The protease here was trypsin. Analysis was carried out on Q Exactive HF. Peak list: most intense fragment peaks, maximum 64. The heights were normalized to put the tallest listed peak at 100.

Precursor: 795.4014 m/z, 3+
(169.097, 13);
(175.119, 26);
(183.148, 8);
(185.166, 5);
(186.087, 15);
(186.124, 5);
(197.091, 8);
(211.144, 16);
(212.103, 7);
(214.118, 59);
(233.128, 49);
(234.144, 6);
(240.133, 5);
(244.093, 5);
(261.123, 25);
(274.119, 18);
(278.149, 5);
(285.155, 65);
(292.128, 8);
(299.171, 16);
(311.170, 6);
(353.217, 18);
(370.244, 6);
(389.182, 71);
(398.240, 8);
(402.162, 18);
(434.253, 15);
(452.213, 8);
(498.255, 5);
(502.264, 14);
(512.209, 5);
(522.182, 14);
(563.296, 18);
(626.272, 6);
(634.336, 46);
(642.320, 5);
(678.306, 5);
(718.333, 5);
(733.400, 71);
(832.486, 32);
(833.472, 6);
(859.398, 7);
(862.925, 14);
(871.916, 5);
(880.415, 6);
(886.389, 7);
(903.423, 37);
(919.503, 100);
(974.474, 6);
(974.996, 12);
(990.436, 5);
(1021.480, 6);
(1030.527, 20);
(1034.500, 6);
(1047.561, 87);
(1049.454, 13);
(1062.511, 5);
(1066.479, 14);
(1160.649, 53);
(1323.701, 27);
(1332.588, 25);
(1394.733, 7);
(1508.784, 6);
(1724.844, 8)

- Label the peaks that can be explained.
  y1 (175.12); y3 (434.25); y4 (563.30); y5 (634.34); y6 (733.40); y7 (832.49); y8 (919.50); y9 (1047.56); y10 (1160.65); y11 (1323.70); y12 (1394.73); y13 (1508.78); y15 (1724.84); y15^2+ (862.93); b9 (990.44); y9-NH3 (1030.53); y17-NH3^2+ (975.00); b6-H2O (642.32); b8-NH3 (859.40); AP internal (169.10); NA internal (186.09); PY-CO internal (233.13); EN internal (244.09); PY internal (261.12); YQ internal (292.13); PYQ internal (389.18); SENA internal (402.16); PYQI internal (502.26)

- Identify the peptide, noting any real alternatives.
  SAPYQISENAYLQSVVAEMKR
Confidence: secure, 99%

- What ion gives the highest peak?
  For m/z 919.503, the assignment is y8: the last 8 residues (SVVAEMKR), charge 1+.

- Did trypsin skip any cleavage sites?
  The peptide has 1, after K20.

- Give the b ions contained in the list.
  b9.

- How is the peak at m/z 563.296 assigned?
  m/z 563.296, ion y4, the last 4 residues (EMKR), charge 1+.